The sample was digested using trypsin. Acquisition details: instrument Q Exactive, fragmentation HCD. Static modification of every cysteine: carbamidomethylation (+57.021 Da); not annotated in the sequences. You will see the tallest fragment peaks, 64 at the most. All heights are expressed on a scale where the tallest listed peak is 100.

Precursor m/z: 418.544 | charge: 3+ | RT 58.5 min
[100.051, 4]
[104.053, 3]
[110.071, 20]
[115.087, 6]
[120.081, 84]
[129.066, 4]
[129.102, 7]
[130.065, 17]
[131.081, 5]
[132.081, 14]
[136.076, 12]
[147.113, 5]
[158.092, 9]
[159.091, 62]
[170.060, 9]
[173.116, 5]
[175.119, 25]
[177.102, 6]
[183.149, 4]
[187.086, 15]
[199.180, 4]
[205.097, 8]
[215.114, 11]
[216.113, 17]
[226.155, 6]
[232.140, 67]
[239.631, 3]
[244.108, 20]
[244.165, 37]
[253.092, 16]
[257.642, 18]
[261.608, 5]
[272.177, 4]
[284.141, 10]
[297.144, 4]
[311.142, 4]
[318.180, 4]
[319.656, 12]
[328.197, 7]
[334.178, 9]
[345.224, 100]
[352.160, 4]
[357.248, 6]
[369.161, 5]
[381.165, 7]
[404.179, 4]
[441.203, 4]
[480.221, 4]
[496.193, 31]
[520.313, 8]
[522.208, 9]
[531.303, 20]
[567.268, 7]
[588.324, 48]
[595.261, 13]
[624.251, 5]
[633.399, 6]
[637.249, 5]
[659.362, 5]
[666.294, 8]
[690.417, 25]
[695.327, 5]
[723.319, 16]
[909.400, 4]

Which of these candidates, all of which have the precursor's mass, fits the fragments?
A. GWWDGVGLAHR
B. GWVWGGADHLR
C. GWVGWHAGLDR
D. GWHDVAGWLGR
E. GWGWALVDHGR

Option D, GWHDVAGWLGR. Count the b and y ions that match: 2 for A, 2 for B, 2 for C, 14 for D and 3 for E.

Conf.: secure, 99%
Annotation: 110.071 is imm(H); 129.066 is int AG; 158.092 is y1-NH3+; 159.091 is imm(W); 173.116 is y3++; 175.119 is y1+; 215.114 is y2-NH3+; 216.113 is a2+; 232.140 is y2+; 244.108 is b2+; 253.092 is int HD; 257.642 is y4-NH3++; 328.197 is y3-NH3+; 345.224 is y3+; 352.160 is int HDV; 381.165 is b3+; 496.193 is b4+; 531.303 is y4+; 567.268 is a5+; 588.324 is y5+; 595.261 is b5+; 659.362 is y6+; 666.294 is b6+; 695.327 is a7+; 723.319 is b7+; 909.400 is b8+